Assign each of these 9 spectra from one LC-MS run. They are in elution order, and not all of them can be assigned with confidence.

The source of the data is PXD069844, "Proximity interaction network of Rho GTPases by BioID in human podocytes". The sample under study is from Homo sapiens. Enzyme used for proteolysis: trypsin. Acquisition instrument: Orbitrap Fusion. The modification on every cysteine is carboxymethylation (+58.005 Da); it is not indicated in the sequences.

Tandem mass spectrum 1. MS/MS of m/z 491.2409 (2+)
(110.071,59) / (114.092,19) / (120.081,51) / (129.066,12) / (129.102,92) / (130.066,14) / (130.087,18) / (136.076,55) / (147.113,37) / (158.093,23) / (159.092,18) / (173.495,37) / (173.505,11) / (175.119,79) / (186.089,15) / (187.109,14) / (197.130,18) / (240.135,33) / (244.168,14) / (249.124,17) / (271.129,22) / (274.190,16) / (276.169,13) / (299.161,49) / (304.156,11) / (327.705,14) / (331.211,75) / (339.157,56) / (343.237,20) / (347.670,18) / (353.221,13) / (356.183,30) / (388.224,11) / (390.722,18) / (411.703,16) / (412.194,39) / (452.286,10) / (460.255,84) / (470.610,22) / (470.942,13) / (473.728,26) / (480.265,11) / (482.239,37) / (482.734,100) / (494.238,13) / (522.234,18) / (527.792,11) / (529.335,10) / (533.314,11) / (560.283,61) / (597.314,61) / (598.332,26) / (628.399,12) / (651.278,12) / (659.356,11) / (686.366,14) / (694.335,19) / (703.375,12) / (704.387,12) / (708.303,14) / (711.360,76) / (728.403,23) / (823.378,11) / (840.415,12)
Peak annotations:
110.071 imm H
114.092 a1
158.093 y1-NH3
175.119 y1
271.129 b2
274.190 y2
299.161 y5++
331.211 y3
347.670 y6-NH3++
356.183 y6++
411.703 y7-H2O++
412.194 y7-NH3++
460.255 y4
482.239 p-H2O++
482.734 p-NH3++
494.238 a4
522.234 b4
597.314 y5
651.278 b5
694.335 y6-NH3
708.303 b6
711.360 y6
823.378 y7-NH3
Rank 1: (fo)-IENHEGVR
Posterior probability: 85%
Bond coverage: 6 of 7

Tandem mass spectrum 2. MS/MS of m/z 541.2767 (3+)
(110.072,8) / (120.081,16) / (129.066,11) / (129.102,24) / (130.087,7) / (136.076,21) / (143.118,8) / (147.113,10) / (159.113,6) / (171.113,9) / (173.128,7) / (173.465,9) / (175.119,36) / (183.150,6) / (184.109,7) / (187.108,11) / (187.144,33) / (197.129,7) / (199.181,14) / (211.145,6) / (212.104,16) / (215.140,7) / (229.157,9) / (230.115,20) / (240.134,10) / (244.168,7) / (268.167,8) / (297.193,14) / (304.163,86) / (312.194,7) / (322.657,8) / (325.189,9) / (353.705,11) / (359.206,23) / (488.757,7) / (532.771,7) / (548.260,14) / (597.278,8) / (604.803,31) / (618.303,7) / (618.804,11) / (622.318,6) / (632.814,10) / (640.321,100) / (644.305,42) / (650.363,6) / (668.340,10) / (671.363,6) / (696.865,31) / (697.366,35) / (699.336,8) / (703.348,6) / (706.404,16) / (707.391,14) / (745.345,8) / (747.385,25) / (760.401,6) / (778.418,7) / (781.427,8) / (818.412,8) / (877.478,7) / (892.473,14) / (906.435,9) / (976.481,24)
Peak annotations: no assignments
Rank 1: unidentified

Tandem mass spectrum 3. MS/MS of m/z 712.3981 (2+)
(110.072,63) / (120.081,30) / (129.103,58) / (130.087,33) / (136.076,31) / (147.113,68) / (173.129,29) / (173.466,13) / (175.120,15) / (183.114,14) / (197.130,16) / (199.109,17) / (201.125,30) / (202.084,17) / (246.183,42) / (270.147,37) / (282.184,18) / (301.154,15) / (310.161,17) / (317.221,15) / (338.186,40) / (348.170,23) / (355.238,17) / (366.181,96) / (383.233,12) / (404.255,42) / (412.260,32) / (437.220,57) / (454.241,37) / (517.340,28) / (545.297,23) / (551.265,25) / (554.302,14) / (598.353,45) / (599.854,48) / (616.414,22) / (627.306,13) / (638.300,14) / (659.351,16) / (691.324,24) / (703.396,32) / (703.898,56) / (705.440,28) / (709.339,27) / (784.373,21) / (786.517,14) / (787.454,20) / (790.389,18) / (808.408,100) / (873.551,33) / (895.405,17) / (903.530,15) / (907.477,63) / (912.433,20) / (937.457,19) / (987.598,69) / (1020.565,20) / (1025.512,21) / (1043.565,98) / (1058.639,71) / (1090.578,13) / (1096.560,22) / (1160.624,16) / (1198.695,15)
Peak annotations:
110.072 imm H
129.103 y1-H2O
130.087 y1-NH3
147.113 y1
201.125 a2
202.084 internal NS
246.183 y2
317.221 y3
338.186 a3
348.170 b3-H2O
366.181 b3
404.255 y4
437.220 b4
454.241 b9++
517.340 y5
545.297 b11-H2O++
551.265 b5
554.302 b11++
598.353 y12++
616.414 y6
638.300 b6
691.324 b7-H2O
703.396 p-H2O++
703.898 p-NH3++
709.339 b7
786.517 y8
790.389 b8-H2O
808.408 b8
873.551 y9
907.477 b9
987.598 y10
1020.565 b10
1058.639 y11
1090.578 b11-NH3
1160.624 b12-H2O
Rank 1: (fo)-LSHANSAVVLSAVK
Posterior probability: 85%
Also possible: LS(fo)HANSAVVLSAVK [5%]
Bond coverage: 12 of 13

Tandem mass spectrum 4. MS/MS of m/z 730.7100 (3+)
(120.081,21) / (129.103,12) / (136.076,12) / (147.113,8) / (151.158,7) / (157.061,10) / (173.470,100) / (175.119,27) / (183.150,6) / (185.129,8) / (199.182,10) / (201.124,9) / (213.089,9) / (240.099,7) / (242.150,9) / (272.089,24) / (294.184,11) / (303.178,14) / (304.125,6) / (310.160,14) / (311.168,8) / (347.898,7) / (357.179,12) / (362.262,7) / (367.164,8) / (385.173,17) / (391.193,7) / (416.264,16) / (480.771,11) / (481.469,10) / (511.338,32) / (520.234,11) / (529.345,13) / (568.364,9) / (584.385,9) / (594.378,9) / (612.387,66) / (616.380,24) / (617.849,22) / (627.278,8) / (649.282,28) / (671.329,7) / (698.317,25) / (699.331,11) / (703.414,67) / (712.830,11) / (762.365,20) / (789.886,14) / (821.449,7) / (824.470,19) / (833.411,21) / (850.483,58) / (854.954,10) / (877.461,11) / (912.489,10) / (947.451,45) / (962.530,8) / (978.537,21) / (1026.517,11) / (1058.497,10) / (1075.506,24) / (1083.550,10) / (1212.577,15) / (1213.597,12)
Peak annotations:
120.081 imm F
175.119 y1
201.124 internal SL
213.089 internal PD
242.150 internal LQ
303.178 y2
416.264 y3
480.771 y8-H2O++
511.338 b4
529.345 y4
594.378 b5-H2O
612.387 b5
616.380 y5
703.414 y6
789.886 y14++
824.470 b7
850.483 y7
978.537 y8
1026.517 b9
1083.550 b10
1212.577 b11
Rank 1: RLQITPDSN(deam)GEQFSSLIQR
Posterior probability: 90%
Bond coverage: 13 of 18

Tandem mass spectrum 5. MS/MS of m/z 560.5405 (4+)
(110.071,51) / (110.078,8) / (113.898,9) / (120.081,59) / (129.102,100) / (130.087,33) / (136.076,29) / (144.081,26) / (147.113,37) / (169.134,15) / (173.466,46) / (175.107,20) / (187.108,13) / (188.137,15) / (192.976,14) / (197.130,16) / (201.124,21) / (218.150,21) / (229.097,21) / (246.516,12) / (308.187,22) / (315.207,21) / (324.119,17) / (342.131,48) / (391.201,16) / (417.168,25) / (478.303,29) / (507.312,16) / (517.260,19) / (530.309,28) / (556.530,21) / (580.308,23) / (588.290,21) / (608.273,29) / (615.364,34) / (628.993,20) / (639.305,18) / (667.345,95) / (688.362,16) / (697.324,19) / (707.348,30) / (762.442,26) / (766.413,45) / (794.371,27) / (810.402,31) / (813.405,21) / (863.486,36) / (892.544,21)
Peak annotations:
110.071 imm H
120.081 imm F
129.102 y1-H2O
130.087 y1-NH3
147.113 y1
201.124 y2-NH3
218.150 y2
308.187 y5++
315.207 internal VSK
478.303 y4
517.260 b9-H2O++
530.309 y9++
608.273 b5
615.364 y5
639.305 b11++
707.348 b6
762.442 y6
794.371 b7
863.486 y7
Rank 1: (fo)-VLDHDVSKEEPVTFHFLAK
Posterior probability: 85%
Bond coverage: 11 of 18

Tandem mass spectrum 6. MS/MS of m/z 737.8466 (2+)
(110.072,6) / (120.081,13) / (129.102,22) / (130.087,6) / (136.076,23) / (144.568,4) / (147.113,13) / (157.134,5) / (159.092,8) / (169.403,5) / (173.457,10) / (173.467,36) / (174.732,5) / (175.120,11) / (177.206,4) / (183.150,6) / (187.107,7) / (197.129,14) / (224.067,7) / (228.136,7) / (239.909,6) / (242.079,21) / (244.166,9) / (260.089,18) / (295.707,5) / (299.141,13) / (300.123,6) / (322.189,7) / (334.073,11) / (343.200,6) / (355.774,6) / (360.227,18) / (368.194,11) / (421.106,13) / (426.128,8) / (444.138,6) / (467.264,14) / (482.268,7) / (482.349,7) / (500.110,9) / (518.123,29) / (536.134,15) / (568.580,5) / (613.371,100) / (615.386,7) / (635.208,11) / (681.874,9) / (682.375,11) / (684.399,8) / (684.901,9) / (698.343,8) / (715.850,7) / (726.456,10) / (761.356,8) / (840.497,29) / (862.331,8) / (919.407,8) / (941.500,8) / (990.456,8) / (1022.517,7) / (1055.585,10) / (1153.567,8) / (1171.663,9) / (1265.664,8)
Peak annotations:
129.102 y1-H2O
130.087 y1-NH3
147.113 y1
242.079 b3-H2O
260.089 b3
334.073 internal GCD
343.200 y3-NH3
360.227 y3
368.194 internal PGVN
421.106 b4
467.264 internal PGVNV
518.123 b5-H2O
536.134 b5
613.371 y6
635.208 b6
726.456 y7
840.497 y8
862.331 b8
Rank 1: (fo)-SSGCDVNLPGVNVK
Posterior probability: 85%
Bond coverage: 8 of 13

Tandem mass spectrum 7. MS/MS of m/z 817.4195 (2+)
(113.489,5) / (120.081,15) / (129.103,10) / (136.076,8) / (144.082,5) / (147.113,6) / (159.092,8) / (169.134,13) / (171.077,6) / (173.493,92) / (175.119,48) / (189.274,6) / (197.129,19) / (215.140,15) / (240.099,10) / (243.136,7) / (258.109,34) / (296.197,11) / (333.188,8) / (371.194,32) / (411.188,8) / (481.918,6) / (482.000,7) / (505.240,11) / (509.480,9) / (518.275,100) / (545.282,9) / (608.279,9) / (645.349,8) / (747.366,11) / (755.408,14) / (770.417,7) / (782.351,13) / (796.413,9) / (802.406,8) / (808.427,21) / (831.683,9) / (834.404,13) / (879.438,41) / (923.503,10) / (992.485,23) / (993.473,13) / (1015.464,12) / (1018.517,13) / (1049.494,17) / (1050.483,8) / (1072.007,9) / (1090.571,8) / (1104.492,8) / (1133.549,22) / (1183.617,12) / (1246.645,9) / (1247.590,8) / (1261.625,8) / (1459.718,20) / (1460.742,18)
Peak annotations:
120.081 imm F
136.076 imm Y
175.119 y1
240.099 b3-H2O
258.109 b3
371.194 b4
518.275 y8++
755.408 b7
808.427 p-H2O++
879.438 y7
923.503 b9
1018.517 y8-NH3
1133.549 y9-NH3
1183.617 b11
1459.718 b13
Rank 1: AS(fo)ALIDRPAPYFER
Posterior probability: 40%
Also possible: (fo)-ASALIDRPAPYFER [35%]

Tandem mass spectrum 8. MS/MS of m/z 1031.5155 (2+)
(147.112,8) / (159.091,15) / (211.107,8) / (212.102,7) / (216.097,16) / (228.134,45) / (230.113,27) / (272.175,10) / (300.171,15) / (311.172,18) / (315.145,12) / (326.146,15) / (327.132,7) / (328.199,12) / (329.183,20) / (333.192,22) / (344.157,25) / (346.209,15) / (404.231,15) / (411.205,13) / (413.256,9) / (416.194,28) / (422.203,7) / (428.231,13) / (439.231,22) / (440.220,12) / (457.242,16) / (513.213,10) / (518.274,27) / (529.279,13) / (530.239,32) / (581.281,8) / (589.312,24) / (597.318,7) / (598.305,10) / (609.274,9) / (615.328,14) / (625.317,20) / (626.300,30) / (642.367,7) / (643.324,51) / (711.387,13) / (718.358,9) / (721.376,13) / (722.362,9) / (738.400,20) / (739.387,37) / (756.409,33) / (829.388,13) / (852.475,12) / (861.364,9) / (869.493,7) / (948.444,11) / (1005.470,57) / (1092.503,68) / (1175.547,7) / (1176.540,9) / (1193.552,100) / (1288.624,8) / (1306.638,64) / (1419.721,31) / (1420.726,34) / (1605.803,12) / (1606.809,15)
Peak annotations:
147.112 y1
159.091 imm W
211.107 b2-NH3
212.102 internal TQ-H2O
216.097 internal NT
228.134 b2
230.113 internal TQ
272.175 internal WL-CO
300.171 internal WL
311.172 b3-H2O
315.145 internal QW
326.146 internal NTQ-H2O
329.183 b3
333.192 y2
344.157 internal NTQ
404.231 y3
413.256 internal WLL
416.194 internal TQW
428.231 internal QWL
439.231 b4-H2O
440.220 b4-NH3
457.242 b4
518.274 y4
529.279 internal TQWL
530.239 internal NTQW
589.312 y5
615.328 a5
625.317 b5-H2O
626.300 b5-NH3
643.324 b5
718.358 y6
738.400 b6-H2O
739.387 b6-NH3
756.409 b6
829.388 y7-H2O
852.475 b7-NH3
869.493 b7
948.444 y8
1005.470 y9
1092.503 y10
1175.547 y11-H2O
1176.540 y11-H2O isotope
1193.552 y11
1288.624 y12-H2O
1306.638 y12
1419.721 y13
1420.726 y13 isotope
1605.803 y14
1606.809 y14 isotope
Rank 1: INTQWLLTSGTT(fo)EANAWK
Posterior probability: 55%
Also possible: INTQWLLTSGT(fo)TEANAWK [35%]

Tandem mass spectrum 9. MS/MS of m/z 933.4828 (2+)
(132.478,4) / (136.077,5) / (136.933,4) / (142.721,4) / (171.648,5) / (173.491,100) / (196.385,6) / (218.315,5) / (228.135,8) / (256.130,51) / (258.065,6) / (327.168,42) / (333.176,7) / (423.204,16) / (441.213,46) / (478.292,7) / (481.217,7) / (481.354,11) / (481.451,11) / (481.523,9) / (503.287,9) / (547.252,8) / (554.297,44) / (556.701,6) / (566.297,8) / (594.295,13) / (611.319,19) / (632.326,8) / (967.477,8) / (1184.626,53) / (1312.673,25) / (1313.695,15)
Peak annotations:
228.135 a2
256.130 b2
327.168 b3
333.176 y3
423.204 b4-H2O
441.213 b4
503.287 y5
554.297 b5
594.295 b6-NH3
611.319 b6
632.326 y6
1184.626 y11
1312.673 y13
Rank 1: (fo)-VQANLGAPDINIEGLDAK
Posterior probability: 90%
Bond coverage: 9 of 17